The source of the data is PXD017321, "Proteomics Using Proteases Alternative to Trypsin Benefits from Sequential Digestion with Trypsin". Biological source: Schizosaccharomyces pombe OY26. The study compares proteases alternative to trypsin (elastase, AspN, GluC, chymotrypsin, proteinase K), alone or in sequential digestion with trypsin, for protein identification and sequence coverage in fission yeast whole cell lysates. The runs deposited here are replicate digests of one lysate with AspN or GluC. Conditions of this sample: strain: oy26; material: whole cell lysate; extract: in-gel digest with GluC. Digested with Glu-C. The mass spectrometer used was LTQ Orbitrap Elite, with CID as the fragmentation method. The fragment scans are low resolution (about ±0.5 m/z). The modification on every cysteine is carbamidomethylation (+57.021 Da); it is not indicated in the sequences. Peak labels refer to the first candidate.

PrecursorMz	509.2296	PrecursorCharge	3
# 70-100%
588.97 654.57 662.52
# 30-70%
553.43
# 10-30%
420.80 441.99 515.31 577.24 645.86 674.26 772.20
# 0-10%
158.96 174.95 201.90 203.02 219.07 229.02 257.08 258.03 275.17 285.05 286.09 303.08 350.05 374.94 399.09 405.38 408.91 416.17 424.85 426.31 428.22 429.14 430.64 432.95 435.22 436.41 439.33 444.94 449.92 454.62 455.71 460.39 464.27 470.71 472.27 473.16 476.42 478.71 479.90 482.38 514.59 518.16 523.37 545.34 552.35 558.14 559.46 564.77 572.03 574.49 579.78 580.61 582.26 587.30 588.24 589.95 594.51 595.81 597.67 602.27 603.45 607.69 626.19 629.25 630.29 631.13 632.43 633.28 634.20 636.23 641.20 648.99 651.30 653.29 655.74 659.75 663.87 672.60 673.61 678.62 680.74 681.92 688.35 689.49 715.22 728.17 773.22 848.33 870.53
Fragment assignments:
303.08 → y2
688.35 → y6
848.33 → y7
518.16 → y8(2+)
553.43 → y9(2+)
588.97 → y10(2+)
654.57 → y11(2+)
219.07 → b2
350.05 → b3
158.96 → imm W
Suggested sequence: AM[Oxidation]MAAWCGKSIHF
Estimated confidence: 75%
Also possible: AMM[Oxidation]AAWCGKSIHF 25%
Too few site-determining ions to place the modification firmly.
Organism: Schizosaccharomyces pombe